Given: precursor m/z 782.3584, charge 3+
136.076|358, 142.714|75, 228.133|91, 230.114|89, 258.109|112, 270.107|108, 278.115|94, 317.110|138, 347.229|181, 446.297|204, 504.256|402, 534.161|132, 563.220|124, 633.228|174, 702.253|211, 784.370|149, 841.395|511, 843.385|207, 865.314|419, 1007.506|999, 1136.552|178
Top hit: (cam)-DGSC(cam)GVSYVVQEPGDYEVSIK
Assignment confidence: uncertain
Other candidates: nothing close
Observed mass: 2344.053 Da
Labelled peaks: 1007.51 is y9; 865.31 is b8-H2O; 504.26 is y9^2; 136.08 is immonium Y; 702.25 is b7-H2O; 446.30 is y4; 347.23 is y3; 1136.55 is y10; 633.23 is b6; 317.11 is b3; 534.16 is b5; 258.11 is int QE; 270.11 is int PGD; 228.13 is int VQ; 230.11 is int QE-CO

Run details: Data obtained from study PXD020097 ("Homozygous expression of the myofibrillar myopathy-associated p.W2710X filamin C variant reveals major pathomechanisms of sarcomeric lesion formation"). The biological source of the sample is Mus musculus. Experimental condition: material: soleus muscle fiber sarcoplasm, laser-microdissected; extract: tryptic digest. enzyme=trypsin. Data acquired on Q Exactive.